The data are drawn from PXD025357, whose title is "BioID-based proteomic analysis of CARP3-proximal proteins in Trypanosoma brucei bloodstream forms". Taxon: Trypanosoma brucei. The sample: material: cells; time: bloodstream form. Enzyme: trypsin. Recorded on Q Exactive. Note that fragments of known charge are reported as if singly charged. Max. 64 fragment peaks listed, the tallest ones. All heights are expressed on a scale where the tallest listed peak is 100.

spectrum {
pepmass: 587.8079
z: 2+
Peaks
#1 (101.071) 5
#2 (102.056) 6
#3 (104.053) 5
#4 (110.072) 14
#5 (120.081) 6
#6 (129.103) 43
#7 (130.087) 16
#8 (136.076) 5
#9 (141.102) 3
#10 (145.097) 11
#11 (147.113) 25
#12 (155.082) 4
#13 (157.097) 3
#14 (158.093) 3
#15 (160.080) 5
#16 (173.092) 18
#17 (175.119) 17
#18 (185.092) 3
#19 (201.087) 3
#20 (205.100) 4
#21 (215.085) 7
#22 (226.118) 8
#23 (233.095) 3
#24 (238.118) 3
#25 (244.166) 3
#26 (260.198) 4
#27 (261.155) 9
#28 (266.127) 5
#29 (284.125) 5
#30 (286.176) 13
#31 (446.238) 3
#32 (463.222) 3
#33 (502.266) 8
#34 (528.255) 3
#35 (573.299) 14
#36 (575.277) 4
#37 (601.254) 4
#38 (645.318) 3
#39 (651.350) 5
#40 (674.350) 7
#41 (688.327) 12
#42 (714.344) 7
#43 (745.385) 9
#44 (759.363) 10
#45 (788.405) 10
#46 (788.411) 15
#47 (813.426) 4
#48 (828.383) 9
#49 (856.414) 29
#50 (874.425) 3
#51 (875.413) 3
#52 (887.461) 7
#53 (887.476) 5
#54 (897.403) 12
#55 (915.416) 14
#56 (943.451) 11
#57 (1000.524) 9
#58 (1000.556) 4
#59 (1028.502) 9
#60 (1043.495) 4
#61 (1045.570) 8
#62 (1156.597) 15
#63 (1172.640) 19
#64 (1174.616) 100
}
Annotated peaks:
| m/z | ion |
|---|---|
| 147.113 | y1 |
| 260.198 | y2 |
| 1045.570 | y9 |
| 601.254 | b5 |
| 714.344 | b6 |
| 828.383 | b7 |
| 915.416 | b8 |
| 1028.502 | b9 |
| 129.103 | y1-H2O |
| 130.087 | y1-NH3 |
| 897.403 | b8-H2O |
| 102.056 | a1 |
| 1174.616 | precursor |
Putative peptide: ERDEALNSLK (confidence 99%)
PTMs: none; Elemental formula: C48H83N15O19; Calculated mass: 1173.5990 Da; Error: +1.9 ppm; Matched intensity: 40%; Bond coverage: 6 of 9; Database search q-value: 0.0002; Measured neutral mass: 1173.601 Da; Order not fixed by the main ion series: R2-A5